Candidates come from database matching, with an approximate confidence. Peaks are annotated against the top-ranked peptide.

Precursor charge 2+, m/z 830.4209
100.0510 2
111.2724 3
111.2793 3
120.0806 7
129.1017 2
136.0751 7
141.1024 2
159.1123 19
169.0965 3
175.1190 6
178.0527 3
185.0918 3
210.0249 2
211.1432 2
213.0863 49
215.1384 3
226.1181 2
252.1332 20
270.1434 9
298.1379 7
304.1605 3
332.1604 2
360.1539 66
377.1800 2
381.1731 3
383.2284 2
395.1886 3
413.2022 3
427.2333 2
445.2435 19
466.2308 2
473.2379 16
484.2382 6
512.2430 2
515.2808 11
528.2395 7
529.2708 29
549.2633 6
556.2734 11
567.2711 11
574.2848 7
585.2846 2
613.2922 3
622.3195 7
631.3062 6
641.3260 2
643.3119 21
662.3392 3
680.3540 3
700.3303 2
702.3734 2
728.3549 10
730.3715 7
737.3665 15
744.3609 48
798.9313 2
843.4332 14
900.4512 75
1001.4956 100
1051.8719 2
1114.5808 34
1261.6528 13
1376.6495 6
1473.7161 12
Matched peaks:
* 175.1190 = y1
* 304.1605 = y2
* 529.2708 = y4
* 643.3119 = y5
* 744.3609 = y6
* 843.4332 = y7
* 900.4512 = y8
* 1001.4956 = y9
* 1114.5808 = y10
* 1261.6528 = y11
* 1473.7161 = y13
* 737.3665 = y13(2+)
* 512.2430 = y4-17
* 622.3195 = y11-18(2+)
* 728.3549 = y13-18(2+)
* 169.0965 = b2-18
* 381.1731 = b4-18
* 528.2395 = b5-18
* 641.3260 = b6-18
* 159.1123 = a2
* 185.0918 = internal-PD-28
* 213.0863 = internal-PD
* 215.1384 = internal-LT
* 226.1181 = internal-PQ
* 360.1539 = internal-PDF
* 473.2379 = internal-PDFL
* 574.2848 = internal-PDFLT
* 631.3062 = internal-PDFLTG
* 120.0806 = imm. F
Peptide call: SVPDFLTGVTNPQER - very strong
Modified residues: none
Error: +0.5 ppm
Matched intensity: 77%
Backbone bonds with an ion: 11 of 14
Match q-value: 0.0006
From protein: ABC transporter G family member 9 (abcG9, Q8T683)
Protein positions: 388-402
Observed mass: 1658.827 Da

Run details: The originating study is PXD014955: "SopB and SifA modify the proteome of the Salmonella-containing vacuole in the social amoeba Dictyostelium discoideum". The study covers Dictyostelium discoideum and Salmonella enterica subsp. enterica serovar Typhimurium str. 14028S. Experimental condition: fraction: gel slice 1. The proteins were cleaved with trypsin. Measured on Q Exactive (HCD).